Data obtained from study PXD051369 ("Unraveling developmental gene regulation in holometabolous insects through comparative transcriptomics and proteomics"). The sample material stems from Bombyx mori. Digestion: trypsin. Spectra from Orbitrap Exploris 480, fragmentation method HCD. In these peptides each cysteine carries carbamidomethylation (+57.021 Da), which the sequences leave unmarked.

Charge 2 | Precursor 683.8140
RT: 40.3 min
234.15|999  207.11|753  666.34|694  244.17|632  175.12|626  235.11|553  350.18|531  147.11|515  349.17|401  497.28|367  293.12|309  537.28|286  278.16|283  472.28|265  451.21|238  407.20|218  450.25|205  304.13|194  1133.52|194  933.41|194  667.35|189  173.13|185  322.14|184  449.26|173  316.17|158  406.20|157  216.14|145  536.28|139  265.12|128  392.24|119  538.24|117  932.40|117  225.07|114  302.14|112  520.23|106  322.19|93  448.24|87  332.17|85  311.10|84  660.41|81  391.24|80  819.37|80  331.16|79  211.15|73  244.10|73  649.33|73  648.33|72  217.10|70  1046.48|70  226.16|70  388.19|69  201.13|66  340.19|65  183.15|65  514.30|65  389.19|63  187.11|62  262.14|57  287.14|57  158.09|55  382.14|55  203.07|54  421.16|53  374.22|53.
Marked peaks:
mz,ion
147.11,y1 +K
244.17,y2 +P
932.40,y8
235.11,b2 +AY
322.14,b3 +S
226.16,y2-H2O
217.10,b2-H2O
304.13,b3-H2O
207.11,a2
Matches:
#1 AYSLNEENSDPK (70%)
Measured neutral mass: 1365.613 Da